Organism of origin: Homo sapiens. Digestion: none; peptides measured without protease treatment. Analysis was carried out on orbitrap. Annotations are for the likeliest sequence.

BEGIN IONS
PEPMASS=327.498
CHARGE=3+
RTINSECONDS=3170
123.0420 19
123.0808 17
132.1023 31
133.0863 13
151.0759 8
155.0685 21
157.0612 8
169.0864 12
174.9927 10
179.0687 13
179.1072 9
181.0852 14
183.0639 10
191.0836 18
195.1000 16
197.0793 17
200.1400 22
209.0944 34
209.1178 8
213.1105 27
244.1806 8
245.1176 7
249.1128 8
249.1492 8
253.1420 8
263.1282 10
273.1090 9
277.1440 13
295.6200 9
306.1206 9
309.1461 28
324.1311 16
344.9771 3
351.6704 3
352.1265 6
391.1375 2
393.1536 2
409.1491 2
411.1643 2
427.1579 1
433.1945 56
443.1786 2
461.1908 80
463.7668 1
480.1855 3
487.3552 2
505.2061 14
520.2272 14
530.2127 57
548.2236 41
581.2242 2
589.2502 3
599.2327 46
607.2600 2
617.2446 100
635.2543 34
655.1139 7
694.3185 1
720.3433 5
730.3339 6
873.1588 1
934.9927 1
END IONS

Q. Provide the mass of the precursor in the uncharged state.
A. Multiplying (m/z − 1.00728) by 3 gives a neutral mass of 979.472 Da.

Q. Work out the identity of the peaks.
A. 132.1023 (y1 +L); 324.1311 (b3 +HAD); 461.1908 (b4 +H); 548.2236 (b5 +S); 635.2543 (b6 +S); 306.1206 (b3-H2O); 443.1786 (b4-H2O); 530.2127 (b5-H2O); 617.2446 (b6-H2O); 730.3339 (b7-H2O); 433.1945 (a4); 520.2272 (a5); 607.2600 (a6); 411.1643 (int ADHS); 427.1579 (int DHSS)

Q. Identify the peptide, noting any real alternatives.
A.
1. HADHSSLTL, probability 0.99

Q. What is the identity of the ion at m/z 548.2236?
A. m/z: 548.2236 | Ion: b5 | Description: the first 5 residues (HADHS), charge 1+

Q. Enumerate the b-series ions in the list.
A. b3, b4, b5 and b6.